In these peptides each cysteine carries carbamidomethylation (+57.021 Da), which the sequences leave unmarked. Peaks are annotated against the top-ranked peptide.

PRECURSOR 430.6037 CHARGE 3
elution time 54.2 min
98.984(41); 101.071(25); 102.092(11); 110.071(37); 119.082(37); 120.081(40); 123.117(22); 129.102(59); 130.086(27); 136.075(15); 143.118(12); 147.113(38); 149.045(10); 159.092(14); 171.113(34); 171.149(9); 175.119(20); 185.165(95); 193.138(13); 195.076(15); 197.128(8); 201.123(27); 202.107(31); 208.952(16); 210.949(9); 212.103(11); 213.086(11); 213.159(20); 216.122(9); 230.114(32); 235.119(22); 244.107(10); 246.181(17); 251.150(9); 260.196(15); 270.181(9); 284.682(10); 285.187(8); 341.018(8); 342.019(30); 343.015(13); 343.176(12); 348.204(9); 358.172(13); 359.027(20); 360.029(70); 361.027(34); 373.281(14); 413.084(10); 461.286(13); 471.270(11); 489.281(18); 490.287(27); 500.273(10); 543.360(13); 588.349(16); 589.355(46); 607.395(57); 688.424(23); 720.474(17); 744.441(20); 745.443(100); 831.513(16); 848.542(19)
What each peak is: imm. Q 101.071 | imm. H 110.071 | y1-H2O 129.102 | y1-NH3 130.086 | y1 147.113 | a2 185.165 | b2 213.159 | y2 260.196 | int LPH 348.204 | int TQQ 358.172 | y3 373.281 | int LPHL 461.286 | y5 607.395 | y6 720.474 | y7-NH3 831.513 | y7 848.542
Candidate: LVTQQLPHLLK (0.99)
Elemental formula: C60H104N16O15 | Calculated monoisotopic mass: 1288.7867 Da | Share of listed intensity explained: 32% | Bonds covered: 7 of 10 | Neutral mass: 1288.789 Da

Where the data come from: Organism: Homo sapiens. Experimental condition: material: medulla oblongata; clinical group: normal. The protease used was trypsin. Instrument = Q Exactive HF; fragmentation = HCD.